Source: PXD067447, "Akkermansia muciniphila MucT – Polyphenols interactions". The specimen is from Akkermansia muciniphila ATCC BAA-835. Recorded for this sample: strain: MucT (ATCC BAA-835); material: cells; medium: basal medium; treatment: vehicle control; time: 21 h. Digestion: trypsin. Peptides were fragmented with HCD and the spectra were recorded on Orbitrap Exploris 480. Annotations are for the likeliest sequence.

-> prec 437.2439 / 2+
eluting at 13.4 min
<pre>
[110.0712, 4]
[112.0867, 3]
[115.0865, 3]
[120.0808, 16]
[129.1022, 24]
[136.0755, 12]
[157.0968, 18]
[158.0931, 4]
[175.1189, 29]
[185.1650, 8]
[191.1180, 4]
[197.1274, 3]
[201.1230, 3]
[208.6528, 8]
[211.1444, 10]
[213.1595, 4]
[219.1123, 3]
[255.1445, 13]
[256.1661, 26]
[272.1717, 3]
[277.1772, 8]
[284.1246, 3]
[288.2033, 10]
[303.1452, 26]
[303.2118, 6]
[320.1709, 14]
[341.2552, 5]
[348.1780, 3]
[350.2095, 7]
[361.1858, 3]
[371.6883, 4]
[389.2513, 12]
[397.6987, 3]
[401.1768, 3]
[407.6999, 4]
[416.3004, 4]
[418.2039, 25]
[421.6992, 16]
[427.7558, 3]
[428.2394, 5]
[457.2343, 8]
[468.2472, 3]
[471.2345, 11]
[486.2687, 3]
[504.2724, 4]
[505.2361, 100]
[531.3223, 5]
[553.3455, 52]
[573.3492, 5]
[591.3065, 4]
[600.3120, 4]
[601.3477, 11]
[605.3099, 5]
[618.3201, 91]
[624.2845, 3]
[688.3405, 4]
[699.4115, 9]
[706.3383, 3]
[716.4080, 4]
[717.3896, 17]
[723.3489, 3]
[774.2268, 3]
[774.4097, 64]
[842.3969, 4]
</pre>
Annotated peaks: 175.1189 = y1, 361.1858 = y3, 418.2039 = y4, 505.2361 = y5, 618.3201 = y6, 717.3896 = y7, 774.4097 = y8, 157.0968 = b2, 256.1661 = b3, 158.0931 = y1-17, 401.1768 = y4-17, 600.3120 = y6-18, 129.1022 = a2, 428.2394 = prec-18^2, 185.1650 = int(VL-28), 201.1230 = int(LS), 213.1595 = int(VL), 112.0867 = imm R-17
Candidates, best first:
- VGVLSGGER (99%)
Modifications: none; Elemental formula: C36H64N12O13; Intensity explained: 55%; Source protein: ABC transporter related (Amuc_1027, B2UQW8); Protein positions: 442-450; Species: Akkermansia muciniphila; Precursor neutral mass: 872.473 Da